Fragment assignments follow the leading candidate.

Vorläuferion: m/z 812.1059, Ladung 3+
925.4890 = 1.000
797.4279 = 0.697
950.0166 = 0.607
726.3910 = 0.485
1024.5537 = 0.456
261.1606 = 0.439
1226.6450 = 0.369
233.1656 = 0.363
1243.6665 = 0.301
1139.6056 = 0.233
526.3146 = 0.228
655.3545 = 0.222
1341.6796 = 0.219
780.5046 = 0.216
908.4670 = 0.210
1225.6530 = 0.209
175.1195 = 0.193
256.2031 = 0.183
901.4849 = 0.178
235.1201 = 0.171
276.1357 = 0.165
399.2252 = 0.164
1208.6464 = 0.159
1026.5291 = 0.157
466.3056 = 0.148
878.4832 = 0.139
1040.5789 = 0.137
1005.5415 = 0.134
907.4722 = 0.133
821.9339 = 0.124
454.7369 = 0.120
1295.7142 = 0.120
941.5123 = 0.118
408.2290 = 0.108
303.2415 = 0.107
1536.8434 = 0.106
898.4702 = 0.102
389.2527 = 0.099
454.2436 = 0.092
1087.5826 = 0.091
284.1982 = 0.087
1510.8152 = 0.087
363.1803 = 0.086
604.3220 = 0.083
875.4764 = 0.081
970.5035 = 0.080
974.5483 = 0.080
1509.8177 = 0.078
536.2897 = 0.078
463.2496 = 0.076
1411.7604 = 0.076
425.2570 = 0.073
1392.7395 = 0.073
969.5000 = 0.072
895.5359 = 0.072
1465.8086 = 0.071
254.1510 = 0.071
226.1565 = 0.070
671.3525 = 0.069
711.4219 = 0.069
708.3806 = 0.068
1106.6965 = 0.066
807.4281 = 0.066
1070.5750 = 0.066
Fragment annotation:
  925.4890 y8+
  797.4279 y7+
  950.0166 y17++
  726.3910 y6+
  1024.5537 y9+
  261.1606 b2+
  1226.6450 b11+
  233.1656 a2+
  1139.6056 b10+
  526.3146 y4+
  655.3545 y5+
  908.4670 y8-NH3+
  175.1195 y1+
  256.2031 int(K[Propionyl]V-CO)
  901.4849 y16++
  235.1201 int(PH)
  276.1357 int(FQ)
  1026.5291 b9+
  1005.5415 y18-NH3++
  907.4722 y8-H2O+
  454.7369 y8-NH3++
  1295.7142 y11+
  941.5123 y17-NH3++
  408.2290 b3+
  1536.8434 y14+
  898.4702 b7+
  389.2527 y3+
  454.2436 y8-H2O++
  1087.5826 y19++
  284.1982 int(K[Propionyl]V)
  1510.8152 b13+ M+1
  363.1803 int(QPH)
  604.3220 int(PHQAGL)
  970.5035 b8+ M+1
  1509.8177 b13+
  536.2897 b4+
  463.2496 y8++
  1392.7395 b12-H2O+
  969.5000 b8+
  1465.8086 y13+
  708.3806 y6-H2O+
Putative IDs:
1. LFFQPHQAGLSK[Propionyl]VQAAEHTLR, probability 90%
Chemical formula: C111H172N32O30
Precursor mass error: +1.7 ppm
Explained intensity: 75%
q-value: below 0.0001
Protein: Ubiquitin-like modifier-activating enzyme 5 (UBA5, Q9GZZ9)
Organism: Homo sapiens

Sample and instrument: Sample organism: Homo sapiens. Recorded for this sample: strain: U2OS; material: cells (histone gel bands from total extract). The enzyme used for digestion was trypsin. The peptide ions were fragmented by HCD; the mass spectrometer was Q Exactive HF.